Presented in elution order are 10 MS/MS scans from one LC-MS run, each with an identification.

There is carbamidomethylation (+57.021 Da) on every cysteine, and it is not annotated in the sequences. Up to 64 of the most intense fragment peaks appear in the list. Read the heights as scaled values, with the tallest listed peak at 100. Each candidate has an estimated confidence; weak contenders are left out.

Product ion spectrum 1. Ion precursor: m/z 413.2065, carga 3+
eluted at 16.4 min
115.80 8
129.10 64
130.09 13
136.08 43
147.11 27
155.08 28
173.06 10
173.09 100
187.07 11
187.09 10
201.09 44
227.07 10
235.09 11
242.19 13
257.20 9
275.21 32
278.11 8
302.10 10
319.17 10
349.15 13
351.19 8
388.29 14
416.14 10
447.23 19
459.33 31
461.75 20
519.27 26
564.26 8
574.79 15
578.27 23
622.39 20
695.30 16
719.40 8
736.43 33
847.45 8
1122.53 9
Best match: AEDGENYAIKK (prob. 0.99)
Precursor error: -0.8 ppm; Protein: Tubulin-specific chaperone A (Tbca, P48428); Taxon: Mus musculus; Stretches of unproven order: A1-E2, G4-E5
Ion assignments:
| m/z | ion |
|---|---|
| 129.10 | y1-H2O |
| 130.09 | y1-NH3 |
| 136.08 | Y immonium |
| 147.11 | y1 |
| 173.06 | int(DG) |
| 173.09 | a2 |
| 187.07 | int(GE) |
| 201.09 | b2 |
| 242.19 | int(IK) |
| 257.20 | y2-H2O |
| 275.21 | y2 |
| 278.11 | int(NY) |
| 302.10 | int(EDG) |
| 349.15 | int(NYA) |
| 388.29 | y3 |
| 416.14 | int(DGEN) |
| 459.33 | y4 |
| 461.75 | y8++ |
| 519.27 | y9++ |
| 574.79 | y10-H2O++ |
| 622.39 | y5 |
| 719.40 | y6-NH3 |
| 736.43 | y6 |

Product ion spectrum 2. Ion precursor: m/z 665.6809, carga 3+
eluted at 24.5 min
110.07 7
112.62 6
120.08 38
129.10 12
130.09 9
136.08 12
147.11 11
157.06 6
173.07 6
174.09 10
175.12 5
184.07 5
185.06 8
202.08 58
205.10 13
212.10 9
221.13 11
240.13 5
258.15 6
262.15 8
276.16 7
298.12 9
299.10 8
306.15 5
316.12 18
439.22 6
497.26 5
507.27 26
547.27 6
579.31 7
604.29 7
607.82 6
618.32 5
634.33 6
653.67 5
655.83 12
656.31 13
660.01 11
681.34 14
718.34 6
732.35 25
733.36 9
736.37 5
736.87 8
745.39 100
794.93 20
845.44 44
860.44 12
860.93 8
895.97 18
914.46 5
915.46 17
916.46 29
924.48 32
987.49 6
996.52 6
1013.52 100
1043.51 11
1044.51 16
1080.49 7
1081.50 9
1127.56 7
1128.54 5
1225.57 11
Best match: FGTTVPFTSRKPREDEK (prob. 0.90)
Precursor error: -0.6 ppm; Stretches of unproven order: P6-D15
Ion assignments:
| m/z | ion |
|---|---|
| 120.08 | F immonium |
| 129.10 | y1-H2O |
| 130.09 | y1-NH3 |
| 147.11 | y1 |
| 205.10 | b2 |
| 258.15 | y2-H2O |
| 276.16 | y2 |
| 306.15 | b3 |
| 660.01 | parent-NH3+++ |
| 736.87 | y12-NH3++ |
| 745.39 | y12++ |
| 794.93 | y13++ |
| 845.44 | y14++ |
| 860.44 | b15++ |
| 895.97 | y15++ |
| 916.46 | b16-NH3++ |
| 924.48 | y16++ |

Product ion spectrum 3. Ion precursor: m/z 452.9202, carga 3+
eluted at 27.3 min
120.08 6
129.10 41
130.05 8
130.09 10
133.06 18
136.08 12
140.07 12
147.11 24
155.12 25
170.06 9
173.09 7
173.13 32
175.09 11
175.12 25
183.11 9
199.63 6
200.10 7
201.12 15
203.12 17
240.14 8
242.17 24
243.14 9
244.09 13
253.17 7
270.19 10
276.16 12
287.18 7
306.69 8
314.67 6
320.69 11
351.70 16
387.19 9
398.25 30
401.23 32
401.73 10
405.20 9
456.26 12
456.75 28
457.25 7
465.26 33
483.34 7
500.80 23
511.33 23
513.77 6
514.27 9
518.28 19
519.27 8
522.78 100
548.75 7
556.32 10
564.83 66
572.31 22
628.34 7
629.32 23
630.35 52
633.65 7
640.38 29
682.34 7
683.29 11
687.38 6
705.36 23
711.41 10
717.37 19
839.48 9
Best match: LRQLEAQLEEK (prob. 0.99)
Precursor error: -1.6 ppm; Stretches of unproven order: L1-R2
Ion assignments:
| m/z | ion |
|---|---|
| 129.10 | y1-H2O |
| 130.09 | y1-NH3 |
| 147.11 | y1 |
| 199.63 | b3++ |
| 253.17 | b2-NH3 |
| 270.19 | b2 |
| 276.16 | y2 |
| 314.67 | y5-H2O++ |
| 320.69 | b5++ |
| 387.19 | y3-H2O |
| 398.25 | b3 |
| 405.20 | y3 |
| 483.34 | a4 |
| 511.33 | b4 |
| 518.28 | y4 |
| 628.34 | y5-H2O |
| 629.32 | y5-NH3 |
| 640.38 | b5 |
| 711.41 | b6 |
| 717.37 | y6 |
| 839.48 | b7 |

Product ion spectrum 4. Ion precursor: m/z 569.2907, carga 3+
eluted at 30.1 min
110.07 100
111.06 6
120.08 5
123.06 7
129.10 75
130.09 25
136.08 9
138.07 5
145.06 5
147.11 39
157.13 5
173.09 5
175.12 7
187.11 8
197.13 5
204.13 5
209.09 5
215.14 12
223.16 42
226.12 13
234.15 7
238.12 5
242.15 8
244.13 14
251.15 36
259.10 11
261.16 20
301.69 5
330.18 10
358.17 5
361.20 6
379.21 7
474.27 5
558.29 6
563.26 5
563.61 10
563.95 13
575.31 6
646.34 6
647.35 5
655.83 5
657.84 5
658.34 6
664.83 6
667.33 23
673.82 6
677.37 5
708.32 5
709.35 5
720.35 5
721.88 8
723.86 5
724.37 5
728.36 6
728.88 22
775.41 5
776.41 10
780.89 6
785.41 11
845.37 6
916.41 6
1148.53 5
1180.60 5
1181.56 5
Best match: HIIQNALAHCCLAGK (prob. 0.98)
Precursor error: -2.9 ppm; Stretches of unproven order: H1-I2, I3-A6, C10-A13
Ion assignments:
| m/z | ion |
|---|---|
| 110.07 | H immonium |
| 129.10 | y1-H2O |
| 130.09 | y1-NH3 |
| 147.11 | y1 |
| 187.11 | y2-NH3 |
| 204.13 | y2 |
| 223.16 | a2 |
| 242.15 | int(LAG) |
| 251.15 | b2 |
| 563.61 | parent-NH3+++ |
| 563.95 | parent-NH3+++ M+1 |
| 677.37 | b6 |
| 708.32 | y6 |
| 728.36 | y13++ |
| 845.37 | y7 |
| 916.41 | y8 |

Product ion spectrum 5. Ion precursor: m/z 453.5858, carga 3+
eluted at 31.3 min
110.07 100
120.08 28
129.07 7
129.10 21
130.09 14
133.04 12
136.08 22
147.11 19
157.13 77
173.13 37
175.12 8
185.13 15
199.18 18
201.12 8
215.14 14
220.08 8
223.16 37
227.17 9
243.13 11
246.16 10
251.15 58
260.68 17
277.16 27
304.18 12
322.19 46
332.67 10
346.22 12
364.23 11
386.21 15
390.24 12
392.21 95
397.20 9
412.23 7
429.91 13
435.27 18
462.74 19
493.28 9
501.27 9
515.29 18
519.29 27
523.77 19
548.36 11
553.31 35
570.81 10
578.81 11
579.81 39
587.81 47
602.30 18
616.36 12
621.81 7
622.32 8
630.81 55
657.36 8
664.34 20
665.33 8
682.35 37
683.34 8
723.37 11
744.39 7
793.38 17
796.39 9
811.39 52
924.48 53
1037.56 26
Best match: ALHLLEEYRSK (prob. 0.99)
Precursor error: +0.1 ppm; Stretches of unproven order: R9-S10
Ion assignments:
| m/z | ion |
|---|---|
| 110.07 | H immonium |
| 129.10 | y1-H2O |
| 130.09 | y1-NH3 |
| 136.08 | Y immonium |
| 147.11 | y1 |
| 157.13 | a2 |
| 185.13 | b2 |
| 199.18 | int(LL-CO) |
| 215.14 | int(LE-CO) |
| 223.16 | int(LH-CO) |
| 227.17 | int(LL) |
| 243.13 | int(LE) |
| 251.15 | int(LH) |
| 277.16 | y4++ |
| 304.18 | b3-H2O |
| 322.19 | b3 |
| 332.67 | y5-H2O++ |
| 364.23 | int(LHL) |
| 390.24 | y3 |
| 392.21 | y9+++ |
| 397.20 | y6-H2O++ |
| 429.91 | y10+++ |
| 435.27 | b4 |
| 462.74 | y7++ |
| 493.28 | int(HLLE) |
| 519.29 | y8++ |
| 548.36 | b5 |
| 553.31 | y4 |
| 578.81 | y9-H2O++ |
| 587.81 | y9++ |
| 664.34 | y5-H2O |
| 665.33 | y5-NH3 |
| 682.35 | y5 |
| 793.38 | y6-H2O |
| 811.39 | y6 |
| 924.48 | y7 |
| 1037.56 | y8 |

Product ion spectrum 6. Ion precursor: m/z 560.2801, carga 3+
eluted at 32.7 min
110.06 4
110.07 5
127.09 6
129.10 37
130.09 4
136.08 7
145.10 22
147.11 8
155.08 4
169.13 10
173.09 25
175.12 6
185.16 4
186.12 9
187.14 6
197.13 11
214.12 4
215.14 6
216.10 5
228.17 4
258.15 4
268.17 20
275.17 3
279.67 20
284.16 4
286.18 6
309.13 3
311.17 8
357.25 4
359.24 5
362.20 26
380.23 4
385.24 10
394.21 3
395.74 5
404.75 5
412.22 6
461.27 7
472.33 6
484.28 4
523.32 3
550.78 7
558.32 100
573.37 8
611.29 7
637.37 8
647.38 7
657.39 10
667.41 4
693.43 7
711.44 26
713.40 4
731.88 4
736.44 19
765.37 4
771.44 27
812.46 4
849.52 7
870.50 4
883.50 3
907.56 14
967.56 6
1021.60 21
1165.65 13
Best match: ESQRQPGCYTLALR (prob. 0.90)
Precursor error: -4.3 ppm; Stretches of unproven order: E1-S2, Q3-C8, A12-L13
Ion assignments:
| m/z | ion |
|---|---|
| 136.08 | Y immonium |
| 175.12 | y1 |
| 359.24 | y3 |
| 472.33 | y4 |
| 573.37 | y5 |
| 611.29 | b5-H2O |
| 731.88 | y12++ |
| 736.44 | y6 |
| 765.37 | b7-H2O |
Likely co-fragmented peptide: ATLVKPTPVNVPVSQK/3 at m/z 560.00, with y1 147.11, b2 173.09, y2 275.17, b3 286.18, y3 362.20, b4 385.24, y4 461.27, y5 558.32, y6 657.39, b7 711.44, y7 771.44, y8 870.50, b9 907.56, y9 967.56, b10 1021.60, y11 1165.65

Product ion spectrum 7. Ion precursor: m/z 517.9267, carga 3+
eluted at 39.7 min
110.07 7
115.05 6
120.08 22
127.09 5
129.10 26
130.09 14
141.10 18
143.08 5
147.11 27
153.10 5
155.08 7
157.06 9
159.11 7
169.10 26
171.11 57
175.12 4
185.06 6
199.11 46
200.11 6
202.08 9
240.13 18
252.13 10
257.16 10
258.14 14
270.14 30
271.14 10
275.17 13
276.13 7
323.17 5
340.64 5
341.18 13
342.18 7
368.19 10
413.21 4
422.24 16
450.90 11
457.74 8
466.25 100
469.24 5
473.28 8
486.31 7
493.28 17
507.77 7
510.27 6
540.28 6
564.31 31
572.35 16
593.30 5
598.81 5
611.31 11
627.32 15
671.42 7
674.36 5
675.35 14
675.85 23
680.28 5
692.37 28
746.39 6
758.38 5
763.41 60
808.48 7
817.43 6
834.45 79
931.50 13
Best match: SNPGSWDHVVGQIR (prob. 0.90)
Precursor error: -0.5 ppm; Stretches of unproven order: S1-N2, S5-D7, G11-I13
Ion assignments:
| m/z | ion |
|---|---|
| 110.07 | H immonium |
| 175.12 | y1 |
| 185.06 | b2-NH3 |
| 202.08 | b2 |
| 271.14 | a3 |
| 450.90 | y12+++ |
| 473.28 | y4 |
| 572.35 | y5 |
| 598.81 | y10++ |
| 627.32 | y11++ |
| 671.42 | y6 |
| 675.85 | y12++ |
| 808.48 | y7 |

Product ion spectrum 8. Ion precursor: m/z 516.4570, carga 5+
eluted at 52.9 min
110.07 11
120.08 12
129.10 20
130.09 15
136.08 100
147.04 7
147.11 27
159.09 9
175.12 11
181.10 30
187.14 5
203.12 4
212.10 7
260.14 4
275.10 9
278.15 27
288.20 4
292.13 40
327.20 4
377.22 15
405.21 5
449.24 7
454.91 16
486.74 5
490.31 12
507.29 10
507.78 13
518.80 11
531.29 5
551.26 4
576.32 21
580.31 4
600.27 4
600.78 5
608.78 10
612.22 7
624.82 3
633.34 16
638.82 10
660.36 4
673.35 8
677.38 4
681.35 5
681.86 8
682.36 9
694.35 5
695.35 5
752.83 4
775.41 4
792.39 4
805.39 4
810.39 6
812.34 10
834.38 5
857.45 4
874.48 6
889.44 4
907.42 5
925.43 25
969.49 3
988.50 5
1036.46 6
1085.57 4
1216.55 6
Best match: YQLSIHETEDPNDNRYLLVMK (prob. 0.99)
Precursor error: -1.8 ppm; Stretches of unproven order: Y1-Q2, S4-T8, N14-L17
Ion assignments:
| m/z | ion |
|---|---|
| 110.07 | H immonium |
| 129.10 | y1-H2O |
| 130.09 | y1-NH3 |
| 136.08 | Y immonium |
| 147.11 | y1 |
| 212.10 | int(PN) |
| 260.14 | y2-H2O |
| 275.10 | b2-NH3 |
| 278.15 | y2 |
| 292.13 | b2 |
| 377.22 | y3 |
| 405.21 | b3 |
| 454.91 | y11+++ |
| 486.74 | b8++ |
| 490.31 | y4 |
| 518.80 | y8++ |
| 551.26 | b9++ |
| 576.32 | y9++ |
| 608.78 | b10++ |
| 624.82 | y10-NH3++ |
| 633.34 | y10++ |
| 673.35 | y11-NH3++ |
| 681.86 | y11++ |
| 682.36 | y11++ M+1 |
| 1216.55 | b10 |

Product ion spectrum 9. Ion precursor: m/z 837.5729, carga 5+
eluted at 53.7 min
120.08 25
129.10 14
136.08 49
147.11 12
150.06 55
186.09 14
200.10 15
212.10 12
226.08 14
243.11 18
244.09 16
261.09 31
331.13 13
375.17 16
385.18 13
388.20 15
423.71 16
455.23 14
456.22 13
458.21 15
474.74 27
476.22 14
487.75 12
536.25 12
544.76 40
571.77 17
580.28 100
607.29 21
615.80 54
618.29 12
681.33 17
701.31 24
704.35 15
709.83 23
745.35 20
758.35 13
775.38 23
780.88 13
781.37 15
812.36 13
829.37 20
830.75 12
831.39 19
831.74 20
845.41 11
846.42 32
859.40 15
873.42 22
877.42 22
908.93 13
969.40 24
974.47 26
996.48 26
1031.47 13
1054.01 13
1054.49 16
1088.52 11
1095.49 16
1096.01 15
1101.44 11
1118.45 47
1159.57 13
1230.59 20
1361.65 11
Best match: NPHVQQAAQNAAMGAAQGAMNQPQTQYSATPNYTYSNEM (prob. 0.90)
Precursor error: +1.5 ppm; Stretches of unproven order: N1-P2, H3-Q6, Q17-G18, M20-N21, P23-T30, P31-E38
Ion assignments:
| m/z | ion |
|---|---|
| 136.08 | Y immonium |
| 150.06 | y1 |
| 186.09 | int(NA) |
| 200.10 | int(QA) |
| 212.10 | b2 |
| 226.08 | int(NE-H2O) |
| 243.11 | int(QN) |
| 244.09 | int(NE) |
| 261.09 | y2-H2O |
| 375.17 | int(PNY) |
| 385.18 | int(AAQN) |
| 388.20 | b7++ |
| 423.71 | b8++ |
| 455.23 | int(QPQT) |
| 476.22 | int(TPNY) |
| 487.75 | b9++ |
| 536.25 | b10-NH3++ |
| 544.76 | b10++ |
| 571.77 | b11-NH3++ |
| 580.28 | b11++ |
| 607.29 | b12-NH3++ |
| 615.80 | b12++ |
| 618.29 | int(PQTQY) |
| 681.33 | b13++ |
| 701.31 | b14-NH3++ |
| 704.35 | b6 |
| 709.83 | b14++ |
| 745.35 | b15++ |
| 758.35 | b7-NH3 |
| 775.38 | b7 |
| 780.88 | b16++ |
| 846.42 | b8 |
| 873.42 | b18++ |
| 908.93 | b19++ |
| 974.47 | b9 |
| 1031.47 | b21++ |
| 1088.52 | b10 |
| 1095.49 | b22++ |
| 1118.45 | y9 |
| 1159.57 | b11 |
| 1230.59 | b12 |
| 1361.65 | b13 |

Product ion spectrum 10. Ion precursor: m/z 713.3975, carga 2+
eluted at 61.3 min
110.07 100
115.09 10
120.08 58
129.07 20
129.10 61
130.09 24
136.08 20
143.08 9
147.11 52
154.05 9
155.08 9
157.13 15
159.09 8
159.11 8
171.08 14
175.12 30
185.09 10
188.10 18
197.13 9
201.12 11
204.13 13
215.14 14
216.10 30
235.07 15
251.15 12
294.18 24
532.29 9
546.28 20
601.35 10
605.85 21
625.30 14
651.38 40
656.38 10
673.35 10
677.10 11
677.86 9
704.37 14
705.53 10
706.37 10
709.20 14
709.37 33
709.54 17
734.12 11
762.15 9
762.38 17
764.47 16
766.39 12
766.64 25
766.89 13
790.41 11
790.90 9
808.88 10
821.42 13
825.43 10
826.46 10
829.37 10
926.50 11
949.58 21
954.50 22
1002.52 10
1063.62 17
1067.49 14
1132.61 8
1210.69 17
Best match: NTFNGKLPFLFK (prob. 0.99)
Precursor error: -0.8 ppm; Protein: Mannose-6-phosphate isomerase (Mpi, Q924M7); Taxon: Mus musculus; Stretches of unproven order: G5-K6, P8-L10
Ion assignments:
| m/z | ion |
|---|---|
| 120.08 | F immonium |
| 129.10 | y1-H2O |
| 130.09 | y1-NH3 |
| 147.11 | y1 |
| 188.10 | a2 |
| 216.10 | b2 |
| 294.18 | y2 |
| 605.85 | y10++ |
| 651.38 | y5 |
| 656.38 | y11++ |
| 764.47 | y6 |
| 949.58 | y8 |
| 1002.52 | b9-NH3 |
| 1063.62 | y9 |
| 1132.61 | b10 |
| 1210.69 | y10 |

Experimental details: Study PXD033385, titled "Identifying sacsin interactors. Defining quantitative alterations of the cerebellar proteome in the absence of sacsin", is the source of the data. Species listed for the study: Homo sapiens and Mus musculus. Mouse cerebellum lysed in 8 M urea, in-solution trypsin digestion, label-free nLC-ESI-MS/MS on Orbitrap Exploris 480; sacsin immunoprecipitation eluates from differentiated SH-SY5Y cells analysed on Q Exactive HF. Conditions of this sample: strain: C57BL/6; material: cerebellum; genotype: wild type; extract: whole tissue lysate (8 M urea); method: Orbitrap Exploris 480. The digest was prepared with trypsin. Fragmentation was carried out by HCD.